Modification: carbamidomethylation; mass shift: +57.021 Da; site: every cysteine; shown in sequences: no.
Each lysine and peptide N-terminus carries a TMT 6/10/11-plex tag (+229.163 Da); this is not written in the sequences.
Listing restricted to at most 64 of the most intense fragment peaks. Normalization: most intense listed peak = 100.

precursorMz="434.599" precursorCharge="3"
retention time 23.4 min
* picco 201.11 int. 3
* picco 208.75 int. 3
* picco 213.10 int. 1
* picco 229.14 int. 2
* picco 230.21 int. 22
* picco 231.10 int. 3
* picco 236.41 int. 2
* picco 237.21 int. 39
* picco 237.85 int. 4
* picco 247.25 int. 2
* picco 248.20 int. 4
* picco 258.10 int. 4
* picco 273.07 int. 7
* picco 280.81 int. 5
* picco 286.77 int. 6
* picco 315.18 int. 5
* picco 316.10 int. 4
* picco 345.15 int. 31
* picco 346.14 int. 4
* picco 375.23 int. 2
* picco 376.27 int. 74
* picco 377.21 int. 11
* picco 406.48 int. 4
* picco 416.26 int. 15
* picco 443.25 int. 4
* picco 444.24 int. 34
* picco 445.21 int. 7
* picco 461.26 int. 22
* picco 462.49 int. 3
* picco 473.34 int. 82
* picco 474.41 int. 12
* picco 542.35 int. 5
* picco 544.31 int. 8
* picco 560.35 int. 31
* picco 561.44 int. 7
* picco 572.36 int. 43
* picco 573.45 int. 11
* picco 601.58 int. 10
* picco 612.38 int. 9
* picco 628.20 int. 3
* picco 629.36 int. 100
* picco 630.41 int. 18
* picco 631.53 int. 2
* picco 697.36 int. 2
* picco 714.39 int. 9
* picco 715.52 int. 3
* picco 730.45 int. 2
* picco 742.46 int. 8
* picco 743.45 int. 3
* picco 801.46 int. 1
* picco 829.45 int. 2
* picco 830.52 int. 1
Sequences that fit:
1) DVQGISPK - 99%
Modified residues: only the fixed ones; Calculated mass: 1300.7756 Da; Explained intensity: 80%; Taxon: Mus musculus; Observed mass: 1300.775 Da; Order taken from the database: none
Peak identities: 629.36 b4; 473.34 y2; 376.27 y1; 572.36 b3; 237.21 y2^2; 444.24 b2; 345.15 b1; 560.35 y3; 630.41 b4+i; 416.26 a2; 474.41 y2+i; 377.21 y1+i; 573.45 b3+i; 714.39 a5; 544.31 a3; 742.46 b5; 445.21 b2+i; 561.44 y3+i; 542.35 y3-H2O; 280.81 y3^2; 315.18 b4^2; 743.45 b5+i; 829.45 b6; 730.45 y5

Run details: Sample origin: Mus musculus. Proteolysis was carried out with trypsin. Spectra were acquired on Orbitrap Eclipse. Fragment tolerance: 0.5 m/z.